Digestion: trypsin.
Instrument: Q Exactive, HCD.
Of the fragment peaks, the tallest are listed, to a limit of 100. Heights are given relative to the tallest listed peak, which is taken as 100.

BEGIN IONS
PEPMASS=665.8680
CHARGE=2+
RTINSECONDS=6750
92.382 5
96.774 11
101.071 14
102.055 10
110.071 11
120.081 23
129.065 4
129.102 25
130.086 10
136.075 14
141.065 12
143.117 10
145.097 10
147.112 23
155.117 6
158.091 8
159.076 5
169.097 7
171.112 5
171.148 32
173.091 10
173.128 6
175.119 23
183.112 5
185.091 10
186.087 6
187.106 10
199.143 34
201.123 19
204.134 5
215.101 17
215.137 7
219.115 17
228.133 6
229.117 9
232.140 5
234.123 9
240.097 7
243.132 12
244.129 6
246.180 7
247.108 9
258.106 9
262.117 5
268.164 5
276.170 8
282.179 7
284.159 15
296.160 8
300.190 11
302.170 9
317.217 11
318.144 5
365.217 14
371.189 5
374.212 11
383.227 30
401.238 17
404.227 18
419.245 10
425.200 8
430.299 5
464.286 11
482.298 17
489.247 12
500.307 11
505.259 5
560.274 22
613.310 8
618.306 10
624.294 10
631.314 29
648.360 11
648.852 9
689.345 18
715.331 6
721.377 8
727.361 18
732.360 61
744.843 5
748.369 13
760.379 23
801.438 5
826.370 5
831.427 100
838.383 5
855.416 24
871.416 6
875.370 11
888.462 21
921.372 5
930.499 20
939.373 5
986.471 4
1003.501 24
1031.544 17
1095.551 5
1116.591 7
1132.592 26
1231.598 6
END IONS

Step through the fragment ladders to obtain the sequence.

The precursor is at m/z 665.8680, its charge is 2+, and its neutral mass is 1329.721 Da.

y ions read from the C-terminal end; the starting point is water plus a proton (19.018):
y1 175.119: +156.101 = R
y2 232.140: +57.021 = G
y4 374.212: +142.072 = a mass that would fit A + A
y(n) 560.274: +186.062 = a gap (could be W, or A + D, or E + G, in either order)
y(n) 631.314: +71.040 = A
y(n) 732.360: +101.046 = T
y(n) 831.427: +99.067 = V
y(n) 930.499: +99.072 = V
y(n) 1031.544: +101.045 = T
y(n) 1132.592: +101.048 = T
End of the y ladder to MH+: 198.14 = a mass that would fit V + V

Here is the b series, read from the N-terminus and starting from a proton (1.007):
b2 199.143: +198.136 = a mass that would fit V + V
b3 300.190: +101.047 = T
b4 401.238: +101.048 = T
b5 500.307: +99.069 = V

What the steps support is [198.136 Da]TTVVTA[186.062 Da][142.072 Da]GR; they leave the rest open.

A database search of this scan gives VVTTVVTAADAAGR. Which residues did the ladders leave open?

The gap of 198.136 is VV, calculated 198.137.
The gap of 186.062 is AD, calculated 186.064.
The gap of 142.072 is AA, calculated 142.074.
Its calculated mass is 1329.725 Da, and the precursor gives 1329.721.

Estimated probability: 0.99
Identified fragments: 175.119: y1; 232.140: y2; 374.212: y4; 560.274: y6; 631.314: y7; 732.360: y8; 831.427: y9; 930.499: y10; 1031.544: y11; 1132.592: y12; 199.143: b2; 300.190: b3; 401.238: b4; 500.307: b5; 158.091: y1-NH3; 715.331: y8-NH3; 282.179: b3-H2O; 383.227: b4-H2O; 482.298: b5-H2O; 171.148: a2; 244.129: int TAA; 258.106: int AAD; 284.159: int VTT-H2O; 302.170: int VTT